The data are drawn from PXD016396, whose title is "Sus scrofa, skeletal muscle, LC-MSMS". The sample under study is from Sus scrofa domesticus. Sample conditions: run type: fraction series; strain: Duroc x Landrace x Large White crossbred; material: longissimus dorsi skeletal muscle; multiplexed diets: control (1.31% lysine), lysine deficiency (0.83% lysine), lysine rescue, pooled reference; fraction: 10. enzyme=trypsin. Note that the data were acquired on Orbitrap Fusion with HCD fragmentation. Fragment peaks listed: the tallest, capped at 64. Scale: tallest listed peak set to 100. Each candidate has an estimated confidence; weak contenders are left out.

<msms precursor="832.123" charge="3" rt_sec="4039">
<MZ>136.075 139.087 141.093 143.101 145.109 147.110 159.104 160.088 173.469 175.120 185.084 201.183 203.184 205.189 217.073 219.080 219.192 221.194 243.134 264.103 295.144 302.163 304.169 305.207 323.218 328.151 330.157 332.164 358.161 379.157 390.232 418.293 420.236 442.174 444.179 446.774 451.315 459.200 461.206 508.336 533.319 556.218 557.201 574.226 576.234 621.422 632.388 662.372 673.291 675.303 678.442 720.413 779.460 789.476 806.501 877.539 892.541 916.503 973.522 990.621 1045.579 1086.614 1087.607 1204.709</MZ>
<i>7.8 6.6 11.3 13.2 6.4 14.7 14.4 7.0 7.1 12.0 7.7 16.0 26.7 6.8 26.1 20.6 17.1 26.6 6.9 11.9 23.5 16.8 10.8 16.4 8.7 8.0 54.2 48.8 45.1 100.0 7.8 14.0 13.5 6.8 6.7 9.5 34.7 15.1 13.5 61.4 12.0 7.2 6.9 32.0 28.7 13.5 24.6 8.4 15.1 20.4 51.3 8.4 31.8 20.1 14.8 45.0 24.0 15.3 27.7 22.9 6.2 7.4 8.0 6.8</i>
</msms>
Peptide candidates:
1. [iTRAQ8plex]-DIVFLVDGSSALGPANFQAIR | very likely
Share of listed intensity explained: 14% | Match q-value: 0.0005 | Measured neutral mass: 2493.347 Da
Peak annotations: y1 at 175.120 | b1 at 420.236 | b2 at 533.319 | b3 at 632.388 | b4 at 779.460 | b5 at 892.541 | y8 at 916.503 | y9 at 973.522 | y10 at 1086.614